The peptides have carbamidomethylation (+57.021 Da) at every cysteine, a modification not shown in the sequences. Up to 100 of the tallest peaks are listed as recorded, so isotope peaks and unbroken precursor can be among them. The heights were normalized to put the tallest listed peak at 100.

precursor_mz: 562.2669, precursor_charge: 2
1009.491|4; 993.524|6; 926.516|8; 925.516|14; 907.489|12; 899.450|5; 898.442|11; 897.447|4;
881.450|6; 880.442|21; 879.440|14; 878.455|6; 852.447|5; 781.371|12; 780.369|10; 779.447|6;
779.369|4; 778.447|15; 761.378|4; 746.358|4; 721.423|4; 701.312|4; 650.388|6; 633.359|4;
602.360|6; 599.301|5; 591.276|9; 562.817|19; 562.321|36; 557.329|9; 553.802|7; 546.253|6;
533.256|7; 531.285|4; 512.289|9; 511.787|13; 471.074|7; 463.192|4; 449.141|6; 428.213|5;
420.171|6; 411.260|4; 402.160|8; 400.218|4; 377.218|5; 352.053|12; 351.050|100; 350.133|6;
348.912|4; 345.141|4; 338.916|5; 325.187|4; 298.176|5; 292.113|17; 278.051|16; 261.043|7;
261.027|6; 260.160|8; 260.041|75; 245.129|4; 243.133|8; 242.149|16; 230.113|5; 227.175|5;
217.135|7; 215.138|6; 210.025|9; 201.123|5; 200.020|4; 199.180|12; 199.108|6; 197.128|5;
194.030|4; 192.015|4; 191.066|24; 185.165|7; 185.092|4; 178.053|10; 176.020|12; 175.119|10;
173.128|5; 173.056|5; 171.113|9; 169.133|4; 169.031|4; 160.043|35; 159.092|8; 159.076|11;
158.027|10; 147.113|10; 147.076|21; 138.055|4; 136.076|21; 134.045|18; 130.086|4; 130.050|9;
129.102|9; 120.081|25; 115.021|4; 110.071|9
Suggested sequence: AGLYGEIGATGD
ID confidence: 99%
Modifications: none; Elemental formula: C48H74N12O19; Calculated mass: 1122.5193 Da; Error: -0.1 ppm; Share of listed intensity explained: 14%; Bonds covered: 7 of 11; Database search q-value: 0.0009; Protein match: Collagen alpha-2(IV) chain (COL4A2, P08572); Organism: Homo sapiens; Observed mass: 1122.519 Da; Termini: one end was not made by the enzyme; Stretches of unproven order: A1-L3, Y4-E6
Fragment annotation: 134.05 y1 | 191.07 y2 | 292.11 y3 | 420.17 y5 | 533.26 y6 | 242.15 b3 | 591.28 b6 | 761.38 b8 | 173.06 y2-H2O | 345.14 y4-H2O | 402.16 y5-H2O | 701.31 y8-H2O | 136.08 imm(Y)

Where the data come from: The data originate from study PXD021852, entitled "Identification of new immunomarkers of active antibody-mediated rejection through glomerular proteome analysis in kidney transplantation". This sample is of Homo sapiens origin. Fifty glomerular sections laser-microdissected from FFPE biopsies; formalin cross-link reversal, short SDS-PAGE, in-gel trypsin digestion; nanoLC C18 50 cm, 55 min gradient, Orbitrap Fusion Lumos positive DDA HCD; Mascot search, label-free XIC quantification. Sample conditions: material: laser-microdissected glomeruli from FFPE kidney allograft biopsy. The sample was digested using trypsin. Spectra from Orbitrap Fusion Lumos.